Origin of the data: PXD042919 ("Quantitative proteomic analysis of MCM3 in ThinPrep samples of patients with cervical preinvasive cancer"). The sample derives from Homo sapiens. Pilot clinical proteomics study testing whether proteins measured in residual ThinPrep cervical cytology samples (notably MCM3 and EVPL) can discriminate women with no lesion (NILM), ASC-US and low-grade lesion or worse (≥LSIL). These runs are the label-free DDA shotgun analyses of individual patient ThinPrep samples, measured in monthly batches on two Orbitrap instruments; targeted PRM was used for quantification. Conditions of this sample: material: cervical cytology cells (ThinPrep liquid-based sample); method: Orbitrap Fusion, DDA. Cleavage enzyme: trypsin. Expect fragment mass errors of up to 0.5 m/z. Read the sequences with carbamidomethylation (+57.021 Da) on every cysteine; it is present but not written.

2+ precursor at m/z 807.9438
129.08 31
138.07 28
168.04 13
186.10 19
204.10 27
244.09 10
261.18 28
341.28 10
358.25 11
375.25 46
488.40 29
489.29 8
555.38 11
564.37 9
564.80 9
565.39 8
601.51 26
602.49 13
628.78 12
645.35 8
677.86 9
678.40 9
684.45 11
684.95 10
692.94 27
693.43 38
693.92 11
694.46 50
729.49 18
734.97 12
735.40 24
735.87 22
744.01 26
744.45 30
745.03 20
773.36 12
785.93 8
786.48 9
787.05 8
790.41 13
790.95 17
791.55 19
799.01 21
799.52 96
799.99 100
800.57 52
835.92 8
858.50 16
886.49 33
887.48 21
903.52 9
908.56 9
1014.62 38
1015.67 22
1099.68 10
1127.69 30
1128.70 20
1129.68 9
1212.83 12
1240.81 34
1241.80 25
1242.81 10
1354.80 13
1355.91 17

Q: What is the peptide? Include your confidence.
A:
* TEEREQIKLLNNK [0.99]

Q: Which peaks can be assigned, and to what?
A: 129.08: y1-H2O+; 261.18: y2+; 358.25: y3-NH3+; 375.25: y3+; 488.40: y4+; 489.29: y4+ isotope; 564.37: b9++; 601.51: y5+; 602.49: y5+ isotope; 645.35: b5+; 692.94: y11++; 729.49: y6+; 734.97: b12++; 773.36: b6+; 799.01: precursor-H2O++; 858.50: a7+; 886.49: b7+; 887.48: b7+ isotope; 1014.62: b8+; 1015.67: b8+ isotope; 1099.68: y9+; 1127.69: b9+; 1128.70: b9+ isotope; 1212.83: a10+; 1240.81: b10+; 1241.80: b10+ isotope; 1354.80: b11+

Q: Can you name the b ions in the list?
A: b5, b6, b7, b8, b9, b10, b11 and b12.